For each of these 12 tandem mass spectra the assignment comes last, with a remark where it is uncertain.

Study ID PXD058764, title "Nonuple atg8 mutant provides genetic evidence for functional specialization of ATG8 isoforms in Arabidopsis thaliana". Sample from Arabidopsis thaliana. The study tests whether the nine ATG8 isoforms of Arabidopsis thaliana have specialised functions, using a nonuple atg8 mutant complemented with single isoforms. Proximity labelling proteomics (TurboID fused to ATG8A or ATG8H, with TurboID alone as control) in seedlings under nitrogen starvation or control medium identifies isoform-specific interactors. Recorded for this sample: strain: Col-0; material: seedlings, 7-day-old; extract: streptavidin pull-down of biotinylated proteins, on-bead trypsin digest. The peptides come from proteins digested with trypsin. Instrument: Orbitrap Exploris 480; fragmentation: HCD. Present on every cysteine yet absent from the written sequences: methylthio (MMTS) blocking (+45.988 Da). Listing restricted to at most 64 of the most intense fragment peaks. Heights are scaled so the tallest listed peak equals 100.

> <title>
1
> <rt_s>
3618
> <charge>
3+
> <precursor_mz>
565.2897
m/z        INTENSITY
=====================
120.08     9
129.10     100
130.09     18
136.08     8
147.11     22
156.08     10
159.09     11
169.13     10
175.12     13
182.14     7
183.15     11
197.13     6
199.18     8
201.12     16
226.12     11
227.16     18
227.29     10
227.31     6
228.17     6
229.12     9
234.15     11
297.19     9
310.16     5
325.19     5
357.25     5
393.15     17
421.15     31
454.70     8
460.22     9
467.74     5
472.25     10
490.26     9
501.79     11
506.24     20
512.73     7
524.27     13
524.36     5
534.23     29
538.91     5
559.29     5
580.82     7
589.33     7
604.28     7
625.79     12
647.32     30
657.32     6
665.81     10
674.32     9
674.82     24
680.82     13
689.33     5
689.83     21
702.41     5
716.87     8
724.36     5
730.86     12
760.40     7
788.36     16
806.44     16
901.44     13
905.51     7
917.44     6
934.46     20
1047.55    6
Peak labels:
| m/z | ion |
|---|---|
| 129.10 | y_1-18 |
| 130.09 | y_1-17 |
| 147.11 | y_1 |
| 234.15 | y_2 |
| 393.15 | a_4 |
| 421.15 | b_4 |
| 467.74 | y_8^2 |
| 506.24 | a_5 |
| 524.27 | y_9^2 |
| 534.23 | b_5 |
| 559.29 | precursor-18^3 |
| 580.82 | y_10^2 |
| 625.79 | b_11^2 |
| 647.32 | b_6 |
| 665.81 | b_12-17^2 |
| 674.32 | b_12^2 |
| 730.86 | b_13^2 |
| 760.40 | b_7 |
| 917.44 | y_8-17 |
| 934.46 | y_8 |
| 1047.55 | y_9 |
Best hit: [-18.0106]-EGDHIIIGQCRPLSK
Match confidence: long shot, 35%
Other contenders: [-18.0106]-EGDHLIIGQCRPLSK - long shot, 35%
Measured neutral mass: 1692.847 Da

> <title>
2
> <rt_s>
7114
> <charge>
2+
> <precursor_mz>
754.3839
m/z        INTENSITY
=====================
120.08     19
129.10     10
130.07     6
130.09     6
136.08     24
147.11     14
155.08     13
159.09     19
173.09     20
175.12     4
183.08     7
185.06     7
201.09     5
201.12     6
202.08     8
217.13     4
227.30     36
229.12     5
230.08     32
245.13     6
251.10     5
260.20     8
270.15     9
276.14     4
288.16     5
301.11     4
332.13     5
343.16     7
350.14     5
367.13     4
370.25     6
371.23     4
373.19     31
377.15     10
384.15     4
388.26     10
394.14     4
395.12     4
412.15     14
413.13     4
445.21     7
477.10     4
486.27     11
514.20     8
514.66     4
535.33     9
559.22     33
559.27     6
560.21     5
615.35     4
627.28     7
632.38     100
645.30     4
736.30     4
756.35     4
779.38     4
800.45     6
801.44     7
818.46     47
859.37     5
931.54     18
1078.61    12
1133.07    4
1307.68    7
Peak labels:
| m/z | ion |
|---|---|
| 120.08 | Imm-F |
| 129.10 | y_1-18 |
| 130.09 | y_1-17 |
| 147.11 | y_1 |
| 159.09 | Imm-W |
| 173.09 | a_2 |
| 183.08 | b_2-18 |
| 201.09 | b_2 |
| 202.08 | int. N[+0.9840]N-28 |
| 217.13 | int. PF-28 |
| 230.08 | int. N[+0.9840]N |
| 245.13 | int. PF |
| 260.20 | y_2 |
| 276.14 | int. FQ |
| 301.11 | int. AN[+0.9840]N |
| 370.25 | y_3-18 |
| 371.23 | y_3-17 |
| 373.19 | int. PFQ |
| 377.15 | int. N[+0.9840]NF |
| 388.26 | y_3 |
| 412.15 | b_4-18 |
| 413.13 | b_4-17 |
| 486.27 | int. PFQL |
| 535.33 | y_4 |
| 559.22 | b_5-18 |
| 559.27 | int. WPFQ |
| 615.35 | y_5-17 |
| 632.38 | y_5 |
| 818.46 | y_6 |
| 859.37 | b_7-17 |
| 931.54 | y_7 |
| 1078.61 | y_8 |
| 1307.68 | y_10 |
Best hit: EAN[+0.9840]NFLWPFQLK
Match confidence: toss-up, 55%
Other contenders: EANN[+0.9840]FLWPFQLK - toss-up, 40%
Measured neutral mass: 1506.753 Da

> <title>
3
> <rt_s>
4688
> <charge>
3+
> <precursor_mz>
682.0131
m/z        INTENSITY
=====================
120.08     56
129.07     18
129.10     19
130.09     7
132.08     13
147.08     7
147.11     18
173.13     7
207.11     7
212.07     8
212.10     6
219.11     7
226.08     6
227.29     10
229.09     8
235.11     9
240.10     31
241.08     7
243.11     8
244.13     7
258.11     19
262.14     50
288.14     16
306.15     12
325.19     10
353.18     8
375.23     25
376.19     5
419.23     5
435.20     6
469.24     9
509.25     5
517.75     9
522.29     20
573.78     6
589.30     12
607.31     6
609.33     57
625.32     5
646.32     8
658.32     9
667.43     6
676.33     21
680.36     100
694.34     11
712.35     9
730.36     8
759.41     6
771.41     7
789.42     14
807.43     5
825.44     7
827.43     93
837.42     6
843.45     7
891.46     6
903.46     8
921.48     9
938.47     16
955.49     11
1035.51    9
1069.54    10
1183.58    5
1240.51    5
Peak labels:
| m/z | ion |
|---|---|
| 120.08 | Imm-F |
| 129.10 | y_1-18 |
| 130.09 | y_1-17 |
| 147.11 | y_1 |
| 207.11 | int. SF-28 |
| 219.11 | int. FA |
| 229.09 | int. NN |
| 235.11 | int. SF |
| 240.10 | b_2-18 |
| 241.08 | b_2-17 |
| 243.11 | int. NQ |
| 244.13 | y_2-18 |
| 258.11 | b_2 |
| 262.14 | y_2 |
| 288.14 | int. FAS-18 |
| 306.15 | int. FAS |
| 353.18 | b_3-18 |
| 375.23 | y_3 |
| 376.19 | int. FID |
| 419.23 | int. ASFI |
| 469.24 | y_8-18^2 |
| 522.29 | y_4 |
| 609.33 | y_5 |
| 680.36 | y_6 |
| 730.36 | b_5-18 |
| 827.43 | y_7 |
| 843.45 | b_6-18 |
| 938.47 | y_8-17 |
| 955.49 | y_8 |
| 1069.54 | y_9 |
| 1183.58 | y_10 |
Best hit: EQIK[+162.0528]SLNNQFASFIDK
Match confidence: very likely, 90%
Monoisotopic mass: 2043.0161 Da
Bond coverage: 11 of 15
Measured neutral mass: 2043.017 Da
Residues the ladder does not order: E1-Q2, I3-L6

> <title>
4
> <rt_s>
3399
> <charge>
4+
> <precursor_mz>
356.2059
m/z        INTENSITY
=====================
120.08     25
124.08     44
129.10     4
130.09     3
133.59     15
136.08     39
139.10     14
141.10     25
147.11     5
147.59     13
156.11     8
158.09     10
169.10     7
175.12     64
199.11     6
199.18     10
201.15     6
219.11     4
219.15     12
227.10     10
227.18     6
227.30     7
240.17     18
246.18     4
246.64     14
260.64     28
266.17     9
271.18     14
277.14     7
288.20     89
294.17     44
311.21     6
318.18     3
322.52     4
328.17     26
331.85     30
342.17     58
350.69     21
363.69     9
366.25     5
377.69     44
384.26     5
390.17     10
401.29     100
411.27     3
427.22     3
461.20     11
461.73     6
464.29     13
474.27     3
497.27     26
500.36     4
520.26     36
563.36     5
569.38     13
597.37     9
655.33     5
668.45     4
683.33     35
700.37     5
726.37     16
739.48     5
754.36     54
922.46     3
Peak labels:
| m/z | ion |
|---|---|
| 136.08 | Imm-Y |
| 141.10 | int. VS[-18.0106]-28 |
| 147.59 | b_2^2 |
| 158.09 | y_1-17 |
| 169.10 | int. VS[-18.0106] |
| 175.12 | y_1 |
| 199.11 | int. PE-28 |
| 199.18 | int. LL-28 |
| 201.15 | y_3^2 |
| 227.10 | int. PE |
| 227.18 | int. LL |
| 260.64 | b_4^2 |
| 266.17 | a_2 |
| 271.18 | y_2-17 |
| 277.14 | b_2-17 |
| 288.20 | y_2 |
| 294.17 | b_2 |
| 342.17 | b_5^2 |
| 377.69 | b_6^2 |
| 384.26 | y_3-17 |
| 390.17 | int. PEY |
| 401.29 | y_3 |
| 427.22 | b_7^2 |
| 461.20 | int. PEYA |
| 461.73 | b_8^2 |
| 500.36 | y_4 |
| 520.26 | b_4 |
| 569.38 | y_5 |
| 655.33 | a_5 |
| 668.45 | y_6 |
| 683.33 | b_5 |
| 726.37 | a_6 |
| 739.48 | y_7 |
| 754.36 | b_6 |
| 922.46 | b_8 |
Best hit: RHPEYAVS[-18.0106]VLLR
Match confidence: very likely, 90%
Monoisotopic mass: 1420.7939 Da
Bond coverage: 9 of 11
Measured neutral mass: 1420.794 Da
Residues the ladder does not order: R1-H2, P3-E4

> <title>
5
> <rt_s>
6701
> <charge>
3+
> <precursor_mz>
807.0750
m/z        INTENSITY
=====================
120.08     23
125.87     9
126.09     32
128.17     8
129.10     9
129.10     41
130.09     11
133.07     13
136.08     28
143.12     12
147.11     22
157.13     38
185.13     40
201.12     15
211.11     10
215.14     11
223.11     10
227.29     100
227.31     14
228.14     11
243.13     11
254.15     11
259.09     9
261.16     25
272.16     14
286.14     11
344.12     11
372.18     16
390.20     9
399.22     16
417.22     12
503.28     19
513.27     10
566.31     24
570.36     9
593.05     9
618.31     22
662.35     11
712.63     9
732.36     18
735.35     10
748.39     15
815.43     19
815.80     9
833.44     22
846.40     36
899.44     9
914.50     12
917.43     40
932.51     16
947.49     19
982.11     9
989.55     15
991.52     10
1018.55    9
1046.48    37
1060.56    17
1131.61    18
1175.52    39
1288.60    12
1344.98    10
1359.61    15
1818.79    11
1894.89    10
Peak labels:
| m/z | ion |
|---|---|
| 126.09 | Imm-K(ac)-17 |
| 129.10 | y_1-18 |
| 130.09 | y_1-17 |
| 136.08 | Imm-Y |
| 143.12 | Imm-K(ac) |
| 147.11 | y_1 |
| 157.13 | a_2 |
| 185.13 | b_2 |
| 215.14 | int. LE-28 |
| 228.14 | int. VQ |
| 243.13 | int. LE |
| 254.15 | b_3-18 |
| 259.09 | int. EE |
| 261.16 | y_2 |
| 272.16 | b_3 |
| 286.14 | int. DK[+42.0106] |
| 344.12 | int. NND |
| 372.18 | y_3-18 |
| 390.20 | y_3 |
| 399.22 | int. LDK[+42.0106] |
| 417.22 | b_7^2 |
| 503.28 | y_4 |
| 513.27 | int. DK[+42.0106]VQ |
| 566.31 | b_10^2 |
| 618.31 | y_5 |
| 732.36 | y_6 |
| 735.35 | y_13-18^2 |
| 815.43 | b_7-18 |
| 833.44 | b_7 |
| 846.40 | y_7 |
| 914.50 | b_8-18 |
| 917.43 | y_8 |
| 932.51 | b_8 |
| 1046.48 | y_9 |
| 1060.56 | b_9 |
| 1131.61 | b_10 |
| 1175.52 | y_10 |
| 1288.60 | y_11 |
Best hit: LASYLDK[+42.0106]VQALEEANNDLENK
Match confidence: very likely, 90%
Monoisotopic mass: 2418.1914 Da
Bond coverage: 16 of 20
Measured neutral mass: 2418.203 Da
Residues the ladder does not order: L1-A2, Y4-K7

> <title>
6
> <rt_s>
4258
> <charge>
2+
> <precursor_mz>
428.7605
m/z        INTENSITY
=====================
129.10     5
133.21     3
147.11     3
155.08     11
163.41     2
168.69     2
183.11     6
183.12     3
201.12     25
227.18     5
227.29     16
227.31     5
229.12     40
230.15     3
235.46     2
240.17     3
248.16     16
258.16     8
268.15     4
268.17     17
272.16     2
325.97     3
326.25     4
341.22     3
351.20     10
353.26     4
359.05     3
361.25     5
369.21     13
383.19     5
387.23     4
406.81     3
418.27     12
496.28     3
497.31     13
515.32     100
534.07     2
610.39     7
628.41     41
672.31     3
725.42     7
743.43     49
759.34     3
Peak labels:
| m/z | ion |
|---|---|
| 129.10 | y_1-18 |
| 147.11 | y_1 |
| 155.08 | int. PG |
| 201.12 | a_2 |
| 229.12 | b_2 |
| 230.15 | y_2-18 |
| 248.16 | y_2 |
| 258.16 | y_5^2 |
| 268.17 | int. LPG |
| 272.16 | int. GLT |
| 361.25 | y_3 |
| 369.21 | int. PGLT |
| 383.19 | int. DLPG |
| 418.27 | y_4 |
| 496.28 | b_5 |
| 497.31 | y_5-18 |
| 515.32 | y_5 |
| 610.39 | y_6-18 |
| 628.41 | y_6 |
| 725.42 | y_7-18 |
| 743.43 | y_7 |
Best hit: IDLPGLTK
Match confidence: near certain, 99%
Monoisotopic mass: 855.5066 Da
Bond coverage: 7 of 7
Measured neutral mass: 855.506 Da
Residues the ladder does not order: none

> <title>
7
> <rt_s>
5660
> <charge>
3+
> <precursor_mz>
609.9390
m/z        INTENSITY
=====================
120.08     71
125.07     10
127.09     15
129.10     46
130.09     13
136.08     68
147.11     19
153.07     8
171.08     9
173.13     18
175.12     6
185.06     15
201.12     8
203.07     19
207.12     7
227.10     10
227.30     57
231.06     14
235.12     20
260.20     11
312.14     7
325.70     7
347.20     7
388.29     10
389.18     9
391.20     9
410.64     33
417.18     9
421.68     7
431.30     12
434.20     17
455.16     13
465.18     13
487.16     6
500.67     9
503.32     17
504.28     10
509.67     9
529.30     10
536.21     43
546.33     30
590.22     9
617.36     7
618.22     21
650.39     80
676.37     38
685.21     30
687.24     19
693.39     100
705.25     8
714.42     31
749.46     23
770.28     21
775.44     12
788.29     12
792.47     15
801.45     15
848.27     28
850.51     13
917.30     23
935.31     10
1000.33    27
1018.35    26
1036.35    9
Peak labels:
| m/z | ion |
|---|---|
| 120.08 | Imm-F |
| 129.10 | y_1-18 |
| 130.09 | y_1-17 |
| 136.08 | Imm-Y |
| 147.11 | y_1 |
| 173.13 | int. TV-28 |
| 201.12 | int. TV |
| 203.07 | a_2 |
| 207.12 | int. PH-28 |
| 231.06 | b_2 |
| 235.12 | int. PH |
| 260.20 | y_2 |
| 347.20 | y_5^2 |
| 431.30 | y_3 |
| 434.20 | int. FDK[+43.0058] |
| 455.16 | int. PHAC |
| 465.18 | b_4 |
| 509.67 | b_9-18^2 |
| 529.30 | y_4-17 |
| 536.21 | b_5 |
| 546.33 | y_4 |
| 618.22 | int. PHACY |
| 676.37 | y_5-17 |
| 685.21 | b_6 |
| 693.39 | y_5 |
| 705.25 | int. PHACYS |
| 775.44 | y_6-17 |
| 792.47 | y_6 |
| 848.27 | b_7 |
| 917.30 | b_8-18 |
| 935.31 | b_8 |
| 1018.35 | b_9-18 |
| 1036.35 | b_9 |
Best hit: DDPHACYSTVFDK[+43.0058]LK
Match confidence: very likely, 90%
Monoisotopic mass: 1826.7968 Da
Bond coverage: 12 of 14
Measured neutral mass: 1826.795 Da
Residues the ladder does not order: P3-H4

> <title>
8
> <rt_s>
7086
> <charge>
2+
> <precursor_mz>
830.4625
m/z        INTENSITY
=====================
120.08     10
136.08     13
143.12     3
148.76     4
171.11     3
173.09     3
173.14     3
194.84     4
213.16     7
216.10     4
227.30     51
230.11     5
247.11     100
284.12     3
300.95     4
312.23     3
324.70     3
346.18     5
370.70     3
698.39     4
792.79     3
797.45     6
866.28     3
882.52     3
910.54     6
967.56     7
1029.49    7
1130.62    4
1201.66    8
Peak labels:
| m/z | ion |
|---|---|
| 136.08 | Imm-Y |
| 143.12 | int. IG-28 |
| 171.11 | int. IG |
| 213.16 | b_2 |
| 230.11 | int. TGA |
| 247.11 | y_2 |
| 312.23 | b_3 |
| 346.18 | y_3 |
| 797.45 | b_9 |
| 910.54 | b_10 |
| 967.56 | b_11 |
| 1130.62 | b_12 |
| 1201.66 | b_13 |
Best hit: VLVTGAAGQIGYALVPM
Match confidence: near certain, 99%
Monoisotopic mass: 1658.9066 Da
Bond coverage: 9 of 16
Measured neutral mass: 1658.910 Da
Residues the ladder does not order: V1-L2, T4-Q9, P16-M17

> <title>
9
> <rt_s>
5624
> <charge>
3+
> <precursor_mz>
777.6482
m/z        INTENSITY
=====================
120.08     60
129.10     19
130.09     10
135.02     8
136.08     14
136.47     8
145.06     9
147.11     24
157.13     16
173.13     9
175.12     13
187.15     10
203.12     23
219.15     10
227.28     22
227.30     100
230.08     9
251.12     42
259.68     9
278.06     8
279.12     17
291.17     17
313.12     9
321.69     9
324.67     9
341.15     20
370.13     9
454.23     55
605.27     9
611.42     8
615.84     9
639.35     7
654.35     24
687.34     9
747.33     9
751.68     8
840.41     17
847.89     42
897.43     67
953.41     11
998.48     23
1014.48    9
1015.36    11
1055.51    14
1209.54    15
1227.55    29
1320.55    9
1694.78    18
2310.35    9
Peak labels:
| m/z | ion |
|---|---|
| 120.08 | Imm-F |
| 129.10 | y_1-18 |
| 130.09 | y_1-17 |
| 136.08 | Imm-Y |
| 145.06 | int. GS |
| 147.11 | y_1 |
| 230.08 | int. GGD |
| 251.12 | a_2 |
| 278.06 | int. CQ |
| 279.12 | b_2 |
| 291.17 | y_3 |
| 454.23 | y_4 |
| 605.27 | y_13-18^2 |
| 654.35 | y_6 |
| 840.41 | y_8 |
| 897.43 | y_9 |
| 998.48 | y_10 |
| 1015.36 | b_9-18 |
| 1055.51 | y_11 |
| 1209.54 | y_13-18 |
| 1227.55 | y_13 |
Best hit: FMCQGGDFTAGN[+0.9840]GTGGESIYGSK
Match confidence: very likely, 90%
Monoisotopic mass: 2329.9290 Da
Bond coverage: 10 of 22
Measured neutral mass: 2329.923 Da
Residues the ladder does not order: F1-M2, C3-A10, G11-N12, G16-E17, S18-I19, G21-S22

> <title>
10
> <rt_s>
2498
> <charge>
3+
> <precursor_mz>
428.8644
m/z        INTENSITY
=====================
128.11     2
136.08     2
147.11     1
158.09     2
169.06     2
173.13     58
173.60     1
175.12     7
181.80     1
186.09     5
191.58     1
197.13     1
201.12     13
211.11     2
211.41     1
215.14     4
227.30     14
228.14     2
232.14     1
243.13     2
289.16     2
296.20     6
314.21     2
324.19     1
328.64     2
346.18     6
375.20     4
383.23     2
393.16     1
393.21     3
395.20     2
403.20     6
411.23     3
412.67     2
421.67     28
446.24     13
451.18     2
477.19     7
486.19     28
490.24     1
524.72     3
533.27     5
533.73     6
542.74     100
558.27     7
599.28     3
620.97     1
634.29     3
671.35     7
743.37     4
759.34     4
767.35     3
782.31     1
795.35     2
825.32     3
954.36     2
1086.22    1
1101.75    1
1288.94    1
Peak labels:
| m/z | ion |
|---|---|
| 158.09 | y_1-17 |
| 173.13 | a_2 |
| 173.60 | y_4^2 |
| 175.12 | y_1 |
| 201.12 | b_2 |
| 215.14 | int. LE-28 |
| 232.14 | y_2 |
| 243.13 | int. LE |
| 289.16 | y_3 |
| 296.20 | b_3-18 |
| 314.21 | b_3 |
| 346.18 | y_4 |
| 393.16 | y_9^2 |
| 403.20 | y_5 |
| 412.67 | y_10-18^2 |
| 421.67 | y_10^2 |
| 451.18 | int. LEGE[+21.9819] |
| 477.19 | y_11-18^2 |
| 486.19 | y_11^2 |
| 490.24 | y_6 |
| 533.73 | y_12-18^2 |
| 542.74 | y_12^2 |
| 599.28 | y_13^2 |
| 634.29 | y_8 |
| 767.35 | a_8 |
| 795.35 | b_8 |
| 825.32 | y_10-17 |
| 954.36 | y_11-17 |
Best hit: SLLEGEGSSGGGGR plus a sodium ion in place of a proton (+21.982 Da), site not determined
Match confidence: very likely, 90%
Measured neutral mass: 1283.571 Da

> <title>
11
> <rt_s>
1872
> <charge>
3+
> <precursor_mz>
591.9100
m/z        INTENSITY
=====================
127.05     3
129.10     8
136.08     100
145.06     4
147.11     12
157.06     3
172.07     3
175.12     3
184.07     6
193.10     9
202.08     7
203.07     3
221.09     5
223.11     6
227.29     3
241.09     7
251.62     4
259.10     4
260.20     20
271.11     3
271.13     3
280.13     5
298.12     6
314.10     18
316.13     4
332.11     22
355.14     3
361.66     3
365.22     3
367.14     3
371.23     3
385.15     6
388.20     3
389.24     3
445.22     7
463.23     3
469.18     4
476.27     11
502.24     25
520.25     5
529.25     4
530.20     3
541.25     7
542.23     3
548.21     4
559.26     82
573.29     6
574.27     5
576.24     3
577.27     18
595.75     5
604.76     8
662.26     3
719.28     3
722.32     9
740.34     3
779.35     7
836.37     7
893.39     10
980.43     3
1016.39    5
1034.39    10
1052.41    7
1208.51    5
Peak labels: none
Best hit: unassigned
Measured neutral mass: 1772.708 Da

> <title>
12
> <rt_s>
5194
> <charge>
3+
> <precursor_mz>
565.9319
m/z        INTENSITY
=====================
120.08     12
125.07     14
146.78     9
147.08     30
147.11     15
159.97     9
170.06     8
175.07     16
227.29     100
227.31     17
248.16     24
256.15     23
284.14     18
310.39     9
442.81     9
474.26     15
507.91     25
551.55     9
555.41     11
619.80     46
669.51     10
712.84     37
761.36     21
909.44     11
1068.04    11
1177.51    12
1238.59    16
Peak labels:
| m/z | ion |
|---|---|
| 147.08 | a_2 |
| 147.11 | y_1 |
| 175.07 | b_2 |
| 248.16 | y_2 |
| 256.15 | int. PW-28 |
| 284.14 | int. PW |
| 474.26 | y_4 |
| 507.91 | y_13^3 |
| 619.80 | y_11^2 |
| 712.84 | y_12^2 |
| 761.36 | y_13^2 |
| 909.44 | y_8 |
| 1238.59 | y_11 |
Best hit: SSPWSELDGLQPETK plus a sodium ion in place of a proton (+21.982 Da), site not determined
Match confidence: very likely, 90%
Measured neutral mass: 1694.774 Da